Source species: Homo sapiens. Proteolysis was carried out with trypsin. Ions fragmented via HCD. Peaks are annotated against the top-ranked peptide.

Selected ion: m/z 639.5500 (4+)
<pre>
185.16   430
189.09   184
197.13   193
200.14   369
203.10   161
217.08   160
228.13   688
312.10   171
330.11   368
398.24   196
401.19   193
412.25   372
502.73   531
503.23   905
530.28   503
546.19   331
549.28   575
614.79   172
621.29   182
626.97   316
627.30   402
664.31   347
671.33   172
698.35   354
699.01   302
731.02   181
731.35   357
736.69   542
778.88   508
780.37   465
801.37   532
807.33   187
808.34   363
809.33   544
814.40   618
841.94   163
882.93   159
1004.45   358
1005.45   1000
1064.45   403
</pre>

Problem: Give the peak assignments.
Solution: [(189.09, "a2"), (200.14, "int. IN-CO"), (217.08, "b2"), (228.13, "int. IN"), (330.11, "b3-H2O"), (401.19, "y6²⁺"), (546.19, "b5-H2O"), (549.28, "y4"), (614.79, "y10²⁺"), (626.97, "y16³⁺"), (627.30, "y16³⁺+i"), (664.31, "y5"), (671.33, "y11²⁺"), (698.35, "y18³⁺"), (736.69, "y19³⁺"), (778.88, "y13²⁺"), (780.37, "y20³⁺"), (801.37, "y6"), (814.40, "y14²⁺"), (882.93, "y15²⁺")]

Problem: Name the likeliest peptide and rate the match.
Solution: ESMDTINHASQLVEQAHDMRDK 0.90